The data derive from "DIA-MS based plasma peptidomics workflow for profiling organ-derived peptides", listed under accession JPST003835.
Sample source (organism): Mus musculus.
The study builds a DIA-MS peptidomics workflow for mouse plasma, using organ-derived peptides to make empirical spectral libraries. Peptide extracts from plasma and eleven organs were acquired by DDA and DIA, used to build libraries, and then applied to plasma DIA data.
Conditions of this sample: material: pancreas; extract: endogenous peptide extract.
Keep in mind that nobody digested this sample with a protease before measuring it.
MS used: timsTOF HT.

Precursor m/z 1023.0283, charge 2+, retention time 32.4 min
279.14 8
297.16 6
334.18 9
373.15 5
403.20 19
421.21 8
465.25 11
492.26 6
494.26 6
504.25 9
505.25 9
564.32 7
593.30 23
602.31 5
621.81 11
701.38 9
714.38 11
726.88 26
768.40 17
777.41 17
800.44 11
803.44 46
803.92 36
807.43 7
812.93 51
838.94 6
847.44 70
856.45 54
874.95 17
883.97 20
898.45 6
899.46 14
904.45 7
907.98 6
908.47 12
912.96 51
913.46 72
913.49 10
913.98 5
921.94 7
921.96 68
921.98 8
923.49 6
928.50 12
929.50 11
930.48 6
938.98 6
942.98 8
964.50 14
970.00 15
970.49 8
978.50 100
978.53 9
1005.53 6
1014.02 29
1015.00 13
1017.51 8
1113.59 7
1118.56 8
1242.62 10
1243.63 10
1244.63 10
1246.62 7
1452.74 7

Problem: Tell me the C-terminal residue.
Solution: The residue is alanine (A).

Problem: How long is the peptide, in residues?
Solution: Peptide length = 20 residues.

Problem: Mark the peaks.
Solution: 334.18 y3, 421.21 y4, 492.26 y5, 593.30 y6, 803.44 y8, 874.95 y17 2+, 938.98 y18 2+, 297.16 b3, 465.25 b5, 564.32 b6, 701.38 b7, 800.44 b8, 928.50 b9, 1113.59 b11, 1242.62 b12, 621.81 b12 2+, 1452.74 b14, 726.88 b14 2+, 777.41 b15 2+, 812.93 b16 2+, 856.45 b17 2+, 921.96 b18 2+, 978.50 b19 2+, 403.20 y4-H2O, 930.48 y18-NH3 2+, 279.14 b3-H2O, 768.40 b15-H2O 2+, 803.92 b16-H2O 2+, 847.44 b17-H2O 2+, 912.96 b18-H2O 2+, 913.46 b18-NH3 2+, 970.00 b19-NH3 2+, 1014.02 parent-H2O 2+, 1243.63 b12 13C, 1244.63 b12 13C2

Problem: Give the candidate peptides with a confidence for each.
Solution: APQPAVHVQGQEPLTASMLA
Probability: 0.99
Alternative assignments: -

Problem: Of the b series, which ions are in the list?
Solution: b3, b5, b6, b7, b8, b9, b11, b12, b14, b15, b16, b17, b18 and b19.

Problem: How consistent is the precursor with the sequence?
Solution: Expected m/z 1023.0279; deviation +0.4 ppm.

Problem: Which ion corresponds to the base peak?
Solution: The ion b19 2+ accounts for m/z 978.50: the first 19 residues (APQPAVHVQGQEPLTASML), charge 2+.